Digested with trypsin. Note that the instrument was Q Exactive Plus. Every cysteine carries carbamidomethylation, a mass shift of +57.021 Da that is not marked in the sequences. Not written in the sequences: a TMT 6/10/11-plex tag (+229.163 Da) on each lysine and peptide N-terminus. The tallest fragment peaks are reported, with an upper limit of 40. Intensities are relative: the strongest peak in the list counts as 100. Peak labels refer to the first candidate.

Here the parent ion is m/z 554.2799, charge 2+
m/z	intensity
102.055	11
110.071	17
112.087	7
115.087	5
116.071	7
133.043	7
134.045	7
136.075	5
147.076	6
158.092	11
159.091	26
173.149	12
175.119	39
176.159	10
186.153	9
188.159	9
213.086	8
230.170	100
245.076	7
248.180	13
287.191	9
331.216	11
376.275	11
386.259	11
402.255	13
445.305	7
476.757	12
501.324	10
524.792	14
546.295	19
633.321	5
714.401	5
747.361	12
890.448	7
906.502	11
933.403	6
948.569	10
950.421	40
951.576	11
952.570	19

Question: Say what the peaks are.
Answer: 230.170: whole tag | 175.119: y1 | 159.091: immonium W | 546.295: b3 | 747.361: b5 | 386.259: b2 | 158.092: y1-NH3 | 287.191: b1 | 133.043: immonium C(cam) | 112.087: immonium R-NH3 | 633.321: b4

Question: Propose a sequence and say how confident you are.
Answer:
1) GVCSNWR 0.99

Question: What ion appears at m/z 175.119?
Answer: The peak at m/z 175.119 is y1: the last residue (R), charge 1+.

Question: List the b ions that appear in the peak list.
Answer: b1, b2, b3, b4 and b5.

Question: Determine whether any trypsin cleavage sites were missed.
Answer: The peptide contains none.